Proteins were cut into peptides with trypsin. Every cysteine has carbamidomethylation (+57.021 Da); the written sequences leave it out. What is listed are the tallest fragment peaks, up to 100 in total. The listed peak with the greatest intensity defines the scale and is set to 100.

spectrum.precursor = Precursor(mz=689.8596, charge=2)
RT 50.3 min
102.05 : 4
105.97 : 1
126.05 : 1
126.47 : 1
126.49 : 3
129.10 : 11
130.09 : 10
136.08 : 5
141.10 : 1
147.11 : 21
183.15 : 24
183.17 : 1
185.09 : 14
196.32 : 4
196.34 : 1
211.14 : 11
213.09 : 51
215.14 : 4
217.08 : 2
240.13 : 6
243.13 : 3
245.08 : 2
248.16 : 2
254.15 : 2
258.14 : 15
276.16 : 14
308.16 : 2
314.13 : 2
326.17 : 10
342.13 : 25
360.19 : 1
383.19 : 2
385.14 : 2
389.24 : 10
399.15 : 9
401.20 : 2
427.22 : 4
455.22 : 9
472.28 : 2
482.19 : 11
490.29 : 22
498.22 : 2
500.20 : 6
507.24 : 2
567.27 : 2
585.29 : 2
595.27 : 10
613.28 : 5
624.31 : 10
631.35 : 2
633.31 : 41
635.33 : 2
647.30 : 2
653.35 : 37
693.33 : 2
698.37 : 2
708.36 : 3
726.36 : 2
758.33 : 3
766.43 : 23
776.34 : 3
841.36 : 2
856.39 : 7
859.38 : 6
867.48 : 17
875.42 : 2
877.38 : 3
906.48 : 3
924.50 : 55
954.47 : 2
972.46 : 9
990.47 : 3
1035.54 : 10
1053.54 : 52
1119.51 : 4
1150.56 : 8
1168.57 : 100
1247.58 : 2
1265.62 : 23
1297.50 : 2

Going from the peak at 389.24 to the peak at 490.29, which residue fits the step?
Gap: 101.05 | Match: threonine (T) | Residue mass: 101.05

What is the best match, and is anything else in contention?
LPDEGTIYTLEK
Assignment confidence: high

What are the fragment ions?
147.11 y1, 276.16 y2, 389.24 y3, 490.29 y4, 653.35 y5, 766.43 y6, 867.48 y7, 924.50 y8, 1053.54 y9, 1168.57 y10, 1265.62 y11, 633.31 y11 2+, 211.14 b2, 326.17 b3, 455.22 b4, 613.28 b6, 726.36 b7, 990.47 b9, 129.10 y1-H2O, 130.09 y1-NH3, 258.14 y2-H2O, 472.28 y4-H2O, 635.33 y5-H2O, 906.48 y8-H2O, 1035.54 y9-H2O, 1150.56 y10-H2O, 624.31 y11-H2O 2+, 308.16 b3-H2O, 595.27 b6-H2O, 708.36 b7-H2O, 972.46 b9-H2O, 183.15 a2, 427.22 a4, 698.37 a7, 185.09 internal PD-CO, 213.09 internal PD, 215.14 internal TI, 217.08 internal DE-CO, 243.13 internal LE, 245.08 internal DE, 342.13 internal PDE, 399.15 internal PDEG, 401.20 internal EGTI, 500.20 internal PDEGT, 507.24 internal YTLE, 136.08 Y immonium

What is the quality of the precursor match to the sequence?
m/z calculated: 689.8587. Resulting error: +1.4 ppm.

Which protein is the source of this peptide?
Protein phosphatase PP2A regulatory subunit A (SMACR_01919, A0A8S8ZHQ9), residues 553 to 564.